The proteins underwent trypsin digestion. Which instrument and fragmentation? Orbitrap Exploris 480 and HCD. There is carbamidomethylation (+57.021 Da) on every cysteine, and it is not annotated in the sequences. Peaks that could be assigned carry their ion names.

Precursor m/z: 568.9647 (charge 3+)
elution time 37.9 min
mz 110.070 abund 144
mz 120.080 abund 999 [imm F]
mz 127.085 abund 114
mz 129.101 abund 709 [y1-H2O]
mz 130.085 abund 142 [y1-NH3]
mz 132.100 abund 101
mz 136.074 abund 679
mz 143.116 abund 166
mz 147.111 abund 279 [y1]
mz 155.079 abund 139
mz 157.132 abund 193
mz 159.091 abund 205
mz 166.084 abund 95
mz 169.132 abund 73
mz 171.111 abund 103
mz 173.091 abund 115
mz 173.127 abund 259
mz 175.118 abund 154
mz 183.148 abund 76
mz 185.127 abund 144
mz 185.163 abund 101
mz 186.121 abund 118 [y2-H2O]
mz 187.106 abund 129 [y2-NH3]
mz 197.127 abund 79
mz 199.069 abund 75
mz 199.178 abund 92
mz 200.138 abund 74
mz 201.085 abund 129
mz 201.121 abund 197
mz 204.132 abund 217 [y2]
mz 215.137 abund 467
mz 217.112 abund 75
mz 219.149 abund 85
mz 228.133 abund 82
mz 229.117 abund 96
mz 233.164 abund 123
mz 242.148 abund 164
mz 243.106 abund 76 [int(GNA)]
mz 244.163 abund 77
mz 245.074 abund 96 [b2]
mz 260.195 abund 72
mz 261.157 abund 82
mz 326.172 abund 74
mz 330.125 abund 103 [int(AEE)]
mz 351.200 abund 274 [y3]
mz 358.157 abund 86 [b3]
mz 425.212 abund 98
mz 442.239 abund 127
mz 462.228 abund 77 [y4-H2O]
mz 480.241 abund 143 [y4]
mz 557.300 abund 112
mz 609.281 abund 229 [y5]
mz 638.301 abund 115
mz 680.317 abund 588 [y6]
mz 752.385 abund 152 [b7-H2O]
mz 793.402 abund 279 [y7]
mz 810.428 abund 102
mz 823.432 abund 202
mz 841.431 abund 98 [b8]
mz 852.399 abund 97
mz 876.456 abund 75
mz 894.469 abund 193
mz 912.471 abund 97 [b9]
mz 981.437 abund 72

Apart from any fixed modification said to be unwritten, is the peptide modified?
None to report.

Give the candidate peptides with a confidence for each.
EDLLKGNAAIAEEFGK (0.99)

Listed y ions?
y1, y2, y3, y4, y5, y6 and y7.

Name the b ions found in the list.
b2, b3, b8 and b9.

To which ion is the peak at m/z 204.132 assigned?
The identity of the m/z 204.132 peak is y2: the last 2 residues (GK), charge 1+.